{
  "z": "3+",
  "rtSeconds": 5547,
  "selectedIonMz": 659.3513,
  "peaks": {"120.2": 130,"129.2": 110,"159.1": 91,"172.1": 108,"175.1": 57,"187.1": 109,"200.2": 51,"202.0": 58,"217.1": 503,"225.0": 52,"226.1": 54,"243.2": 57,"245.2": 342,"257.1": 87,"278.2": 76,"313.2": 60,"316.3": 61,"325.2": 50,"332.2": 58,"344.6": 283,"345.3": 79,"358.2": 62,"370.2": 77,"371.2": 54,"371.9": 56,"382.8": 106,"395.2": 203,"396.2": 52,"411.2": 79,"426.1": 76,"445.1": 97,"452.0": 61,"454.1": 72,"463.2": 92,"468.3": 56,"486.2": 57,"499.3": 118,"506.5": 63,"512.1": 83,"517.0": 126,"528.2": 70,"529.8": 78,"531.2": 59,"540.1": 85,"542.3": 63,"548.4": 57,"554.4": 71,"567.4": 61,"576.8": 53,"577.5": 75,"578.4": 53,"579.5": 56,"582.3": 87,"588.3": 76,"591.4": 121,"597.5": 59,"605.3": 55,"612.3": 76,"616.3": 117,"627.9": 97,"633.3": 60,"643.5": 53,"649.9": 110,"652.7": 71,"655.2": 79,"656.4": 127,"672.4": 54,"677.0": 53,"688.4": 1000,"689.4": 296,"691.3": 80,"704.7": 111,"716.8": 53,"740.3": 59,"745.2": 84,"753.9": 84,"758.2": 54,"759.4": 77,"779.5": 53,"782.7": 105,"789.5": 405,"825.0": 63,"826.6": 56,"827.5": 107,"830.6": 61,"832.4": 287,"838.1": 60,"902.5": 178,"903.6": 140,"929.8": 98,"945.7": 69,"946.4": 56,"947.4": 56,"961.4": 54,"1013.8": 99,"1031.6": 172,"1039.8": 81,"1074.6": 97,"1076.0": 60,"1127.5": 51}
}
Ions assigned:
ion	m/z
immonium F	120.2
y1-H2O	129.2
a2	217.1
b2	245.2
y2	278.2
b3	316.3
y8++	395.2
y4	463.2
y6	591.4
y12-H2O++	627.9
b6	633.3
y13++	672.4
y7	688.4
y7 iso1	689.4
y8	789.5
b8	832.4
y9	902.5
b9	945.7
y10	1031.6
b10	1074.6
Top candidate: MLAFLGAQLELTPGAQGMK - firm
PTMs: none
Theoretical neutral mass: 1975.0271 Da
Matched intensity: 42%
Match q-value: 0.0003
Measured neutral mass: 1975.032 Da
Order not shown by the fragments: M1-L2, F4-G6, A7-Q8, G14-A15, Q16-G17, M18-K19

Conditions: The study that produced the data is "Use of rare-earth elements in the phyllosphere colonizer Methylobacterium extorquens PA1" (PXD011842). Sample species: Methylorubrum extorquens PA1. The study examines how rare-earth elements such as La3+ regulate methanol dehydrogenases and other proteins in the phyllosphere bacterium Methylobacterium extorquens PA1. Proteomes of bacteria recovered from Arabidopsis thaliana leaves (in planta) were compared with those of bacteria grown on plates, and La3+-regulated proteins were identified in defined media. Sample conditions: strain: PA1; material: bacterial cells. Proteolytic enzyme: trypsin. Fragment spectra were generated by HCD and measured on Orbitrap Fusion. Fragments were measured at unit resolution, so match them within 0.5 m/z.